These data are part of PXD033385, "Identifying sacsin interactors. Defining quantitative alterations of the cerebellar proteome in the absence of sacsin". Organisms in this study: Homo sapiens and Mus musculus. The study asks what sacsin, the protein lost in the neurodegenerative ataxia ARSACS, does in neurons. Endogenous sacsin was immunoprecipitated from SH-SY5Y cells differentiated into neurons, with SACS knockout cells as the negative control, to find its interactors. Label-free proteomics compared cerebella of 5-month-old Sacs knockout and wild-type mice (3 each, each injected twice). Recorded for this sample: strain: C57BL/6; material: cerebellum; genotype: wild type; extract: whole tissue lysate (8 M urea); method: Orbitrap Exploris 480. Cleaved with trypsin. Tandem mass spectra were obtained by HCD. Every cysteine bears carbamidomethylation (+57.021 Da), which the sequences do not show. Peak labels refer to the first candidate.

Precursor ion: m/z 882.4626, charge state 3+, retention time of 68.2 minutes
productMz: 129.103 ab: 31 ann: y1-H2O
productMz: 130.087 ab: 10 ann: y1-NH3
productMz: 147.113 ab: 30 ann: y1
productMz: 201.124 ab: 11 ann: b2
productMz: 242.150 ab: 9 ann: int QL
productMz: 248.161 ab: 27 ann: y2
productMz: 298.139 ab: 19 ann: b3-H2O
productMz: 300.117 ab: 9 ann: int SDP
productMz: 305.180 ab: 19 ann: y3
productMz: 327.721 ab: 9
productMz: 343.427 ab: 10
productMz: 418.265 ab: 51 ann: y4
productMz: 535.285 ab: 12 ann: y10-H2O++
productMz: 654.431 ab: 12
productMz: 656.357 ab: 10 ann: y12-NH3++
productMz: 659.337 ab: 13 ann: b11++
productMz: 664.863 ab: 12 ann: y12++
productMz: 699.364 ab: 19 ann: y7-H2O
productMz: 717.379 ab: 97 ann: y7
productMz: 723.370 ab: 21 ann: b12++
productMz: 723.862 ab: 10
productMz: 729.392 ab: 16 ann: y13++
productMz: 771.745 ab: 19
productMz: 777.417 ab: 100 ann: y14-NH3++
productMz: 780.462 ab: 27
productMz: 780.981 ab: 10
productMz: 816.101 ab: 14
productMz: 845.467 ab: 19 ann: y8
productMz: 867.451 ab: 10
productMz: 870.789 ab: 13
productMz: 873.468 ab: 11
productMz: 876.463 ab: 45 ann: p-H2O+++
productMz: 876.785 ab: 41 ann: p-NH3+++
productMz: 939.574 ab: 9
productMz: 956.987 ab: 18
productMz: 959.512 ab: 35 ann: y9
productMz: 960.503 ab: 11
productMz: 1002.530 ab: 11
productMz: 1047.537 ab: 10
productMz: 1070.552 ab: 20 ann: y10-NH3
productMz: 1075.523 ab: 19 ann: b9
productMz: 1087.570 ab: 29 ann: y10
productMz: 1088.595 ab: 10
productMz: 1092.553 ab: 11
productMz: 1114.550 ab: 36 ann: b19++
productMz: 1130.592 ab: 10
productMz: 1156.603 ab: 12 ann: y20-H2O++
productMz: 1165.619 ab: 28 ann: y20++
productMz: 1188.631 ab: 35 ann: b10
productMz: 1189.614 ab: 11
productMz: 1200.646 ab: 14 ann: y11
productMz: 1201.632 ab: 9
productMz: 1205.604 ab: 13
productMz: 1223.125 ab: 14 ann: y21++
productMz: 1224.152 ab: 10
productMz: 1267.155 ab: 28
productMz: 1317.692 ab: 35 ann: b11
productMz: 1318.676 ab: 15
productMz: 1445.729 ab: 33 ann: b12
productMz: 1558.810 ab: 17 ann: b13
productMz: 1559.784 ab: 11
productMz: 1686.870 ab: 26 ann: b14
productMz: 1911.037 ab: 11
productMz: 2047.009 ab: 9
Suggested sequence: LSDPTYRELIEQLQNKPSDLGTK (firm)
Calculated monoisotopic mass: 2644.3708 Da | Share of listed intensity explained: 73% | Cleavages seen: 14 of 22 | Protein: Stress-induced-phosphoprotein 1 (Stip1, Q60864) | Location: 147-169 | Observed mass: 2644.366 Da | Peptide ends: one end was not made by the enzyme | Stretches of unproven order: L1-S2, P4-L9, P17-D19